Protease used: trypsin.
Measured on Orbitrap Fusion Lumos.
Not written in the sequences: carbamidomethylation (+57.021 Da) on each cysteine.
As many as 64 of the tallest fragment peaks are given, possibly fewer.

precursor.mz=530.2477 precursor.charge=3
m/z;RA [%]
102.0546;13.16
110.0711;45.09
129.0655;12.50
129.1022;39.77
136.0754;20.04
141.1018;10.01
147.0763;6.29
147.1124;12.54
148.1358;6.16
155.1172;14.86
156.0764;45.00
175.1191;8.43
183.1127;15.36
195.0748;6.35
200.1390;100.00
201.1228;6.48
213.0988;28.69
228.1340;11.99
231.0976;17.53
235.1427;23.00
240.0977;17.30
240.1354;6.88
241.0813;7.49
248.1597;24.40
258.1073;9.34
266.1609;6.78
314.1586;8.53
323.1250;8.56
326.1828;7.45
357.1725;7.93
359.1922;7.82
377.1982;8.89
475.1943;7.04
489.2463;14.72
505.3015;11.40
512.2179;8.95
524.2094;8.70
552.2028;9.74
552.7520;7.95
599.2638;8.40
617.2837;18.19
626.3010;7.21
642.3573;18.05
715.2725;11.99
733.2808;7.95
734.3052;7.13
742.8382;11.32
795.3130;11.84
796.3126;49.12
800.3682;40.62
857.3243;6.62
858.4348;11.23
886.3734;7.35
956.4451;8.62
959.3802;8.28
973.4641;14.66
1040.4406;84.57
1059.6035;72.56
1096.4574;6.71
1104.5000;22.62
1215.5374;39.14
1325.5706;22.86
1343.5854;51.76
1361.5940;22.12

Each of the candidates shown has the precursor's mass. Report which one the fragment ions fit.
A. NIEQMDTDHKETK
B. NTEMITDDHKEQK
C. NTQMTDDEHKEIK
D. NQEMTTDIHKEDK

Answer A: NIEQMDTDHKETK.

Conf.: 99%
Ion assignments:
* 102.0546 = imm. E
* 110.0711 = imm. H
* 129.1022 = y1-H2O
* 147.1124 = y1
* 200.1390 = a2
* 228.1340 = b2
* 248.1597 = y2
* 357.1725 = b3
* 359.1922 = y3-H2O
* 377.1982 = y3
* 505.3015 = y4
* 552.7520 = y9(2+)
* 642.3573 = y5
* 858.4348 = y7
* 956.4451 = y8-NH3
* 973.4641 = y8
* 1104.5000 = y9
* 1215.5374 = y10-NH3
* 1343.5854 = y11-H2O
* 1361.5940 = y11